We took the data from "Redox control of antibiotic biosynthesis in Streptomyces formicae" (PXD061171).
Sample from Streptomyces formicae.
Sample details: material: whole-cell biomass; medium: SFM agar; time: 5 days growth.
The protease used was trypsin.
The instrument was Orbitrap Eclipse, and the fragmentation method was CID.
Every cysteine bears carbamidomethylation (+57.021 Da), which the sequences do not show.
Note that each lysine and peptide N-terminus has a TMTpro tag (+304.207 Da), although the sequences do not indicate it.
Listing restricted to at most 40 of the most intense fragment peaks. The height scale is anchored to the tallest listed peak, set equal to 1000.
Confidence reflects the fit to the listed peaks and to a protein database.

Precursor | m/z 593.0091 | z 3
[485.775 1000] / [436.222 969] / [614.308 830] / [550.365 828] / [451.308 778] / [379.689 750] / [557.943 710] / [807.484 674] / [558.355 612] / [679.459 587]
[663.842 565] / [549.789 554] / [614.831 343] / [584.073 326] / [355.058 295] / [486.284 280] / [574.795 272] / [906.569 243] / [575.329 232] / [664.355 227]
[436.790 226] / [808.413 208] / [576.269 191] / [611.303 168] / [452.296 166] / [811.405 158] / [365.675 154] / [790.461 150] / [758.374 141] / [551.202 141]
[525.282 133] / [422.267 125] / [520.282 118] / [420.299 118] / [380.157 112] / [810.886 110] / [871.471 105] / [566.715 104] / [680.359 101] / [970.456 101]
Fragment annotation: b5^2 379.689, b6^2 436.222, y1 451.308, b7^2 485.775, b7^2 isotope 486.284, b8^2 549.789, y2 550.365, b9^2 614.308, b10^2 663.842, b10^2 isotope 664.355, b5 758.374, y4-17 790.461, y4 807.484, b6 871.471, y5 906.569
Leading candidate: DSGGHLVQEVK (high)
Modified residues: only the fixed ones | Chemical formula: C65[13C]14H131N17[15N]4O24 | Calculated mass: 1776.0027 Da | Precursor error: +1.6 ppm | Backbone bonds with an ion: 6 of 10 | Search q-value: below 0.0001 | Source protein: Putative ABC transporter ATP-binding protein (KY5_7779, A0A291QMP8) | Protein positions: 183-193 | Protein's organism: Streptomyces formicae | Neutral mass: 1776.005 Da | Order not shown by the fragments: D1-H5